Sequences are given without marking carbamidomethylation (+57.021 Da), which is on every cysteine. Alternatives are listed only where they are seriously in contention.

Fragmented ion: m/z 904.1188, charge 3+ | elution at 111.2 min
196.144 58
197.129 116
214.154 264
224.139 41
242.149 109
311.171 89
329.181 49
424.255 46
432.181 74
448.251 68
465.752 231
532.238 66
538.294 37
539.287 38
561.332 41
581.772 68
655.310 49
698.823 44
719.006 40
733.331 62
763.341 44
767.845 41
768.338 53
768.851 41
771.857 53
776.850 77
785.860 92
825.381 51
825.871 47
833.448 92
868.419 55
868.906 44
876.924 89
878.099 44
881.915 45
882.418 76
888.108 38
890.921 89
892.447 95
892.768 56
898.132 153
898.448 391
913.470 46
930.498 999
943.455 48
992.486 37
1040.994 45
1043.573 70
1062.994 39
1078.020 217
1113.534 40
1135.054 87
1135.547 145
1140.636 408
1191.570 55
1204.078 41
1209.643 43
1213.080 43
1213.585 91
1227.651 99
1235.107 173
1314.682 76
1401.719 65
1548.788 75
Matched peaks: 448.251 y4+ | 561.332 y5+ +I | 833.448 y8+ +GNT | 930.498 y9+ +P | 465.752 y9++ | 1043.573 y10+ +I | 1140.636 y11+ +P | 1227.651 y12+ +S | 1314.682 y13+ +S | 1401.719 y14+ +S | 1548.788 y15+ +F | 1078.020 y21++ | 1135.054 y22++ +N | 1191.570 y23++ +I | 1235.107 y24++ +S | 242.149 b2+ +QI | 329.181 b3+ +S | 913.470 y9-NH3+ | 1209.643 y12-H2O+ | 992.486 y19-NH3++ | 224.139 b2-H2O+ | 311.171 b3-H2O+ | 424.255 b4-H2O+ | 538.294 b5-H2O+ | 539.287 b5-NH3+ | 214.154 a2+ | 898.132 precursor-H2O+++ | 898.448 precursor-NH3+++ | 1135.547 y22++ M+1
Top hit: QISINPGDTVVFSSSPIPGNTISVSR + a potassium ion in place of a proton (+37.956 Da) (site open)
Certainty: very likely, 90%
Measured neutral mass: 2709.335 Da

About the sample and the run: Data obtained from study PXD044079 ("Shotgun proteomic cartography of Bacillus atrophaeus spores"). The sample under study is from Bacillus atrophaeus ATCC 9372. Experimental condition: strain: ATCC 9372; material: spores; extract: SDS-PAGE single band, trypsin digest. Proteins were proteolysed with trypsin. The instrument in this experiment was Q Exactive HF.